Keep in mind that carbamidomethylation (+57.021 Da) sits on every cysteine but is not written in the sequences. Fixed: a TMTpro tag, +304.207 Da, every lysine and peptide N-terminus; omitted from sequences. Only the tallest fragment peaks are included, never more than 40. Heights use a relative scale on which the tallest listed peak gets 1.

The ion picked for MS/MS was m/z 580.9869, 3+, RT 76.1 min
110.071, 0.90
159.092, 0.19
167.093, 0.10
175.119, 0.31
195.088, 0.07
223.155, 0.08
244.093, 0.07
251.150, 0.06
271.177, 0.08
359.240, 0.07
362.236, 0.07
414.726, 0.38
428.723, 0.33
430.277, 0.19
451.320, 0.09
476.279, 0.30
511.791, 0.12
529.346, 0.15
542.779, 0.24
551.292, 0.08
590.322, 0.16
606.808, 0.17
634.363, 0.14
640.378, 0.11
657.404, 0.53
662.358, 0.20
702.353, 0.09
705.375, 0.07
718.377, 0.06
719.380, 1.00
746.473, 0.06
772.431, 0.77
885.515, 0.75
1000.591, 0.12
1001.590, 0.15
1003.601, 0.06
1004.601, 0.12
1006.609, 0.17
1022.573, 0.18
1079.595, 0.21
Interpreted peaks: y1 +R = 175.119, y3 +AL = 359.240, y4 +A = 430.277, y5 +V = 529.346, y6 +Q = 657.404, y7 +D = 772.431, y8 +L = 885.515, y9 +H = 1022.573, y9²⁺ = 511.791, y10 +G = 1079.595, b1 +G = 362.236, b2 +N = 476.279, b3 +W = 662.358, b4 +G = 719.380, b5²⁺ +H = 428.723, b7²⁺ +LD = 542.779, b8²⁺ +Q = 606.808, y2-NH3 = 271.177, y6-NH3 = 640.378, b4-NH3 = 702.353, b11-H2O²⁺ = 718.377, a3 = 634.363, int(GH-CO) = 167.093, int(GH) = 195.088, int(HL-CO) = 223.155, int(DQ) = 244.093, int(HL) = 251.150, imm H = 110.071, imm W = 159.092
Sequence: GNWGHLDQVAALR 99%
PTMs: only the fixed ones
Molecular formula: C71[13C]7H122N22[15N]2O21
Bond coverage: 11 of 12
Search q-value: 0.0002
Species: Mus musculus
Measured neutral mass: 1739.939 Da
Stretches of unproven order: A11-L12

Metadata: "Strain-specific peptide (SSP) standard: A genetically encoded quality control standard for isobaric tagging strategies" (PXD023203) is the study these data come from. Sample organism: Mus musculus. Experimental condition: material: liver; mixed channels: liver from 8 mouse strains (129S1/SvImJ, A/J, C57BL/6J, CAST/EiJ, NOD/ShiLtJ, NZO/HlLtJ, PWK/PhJ, WSB/EiJ). Protein digestion was performed with trypsin. Instrument: Orbitrap Eclipse, HCD.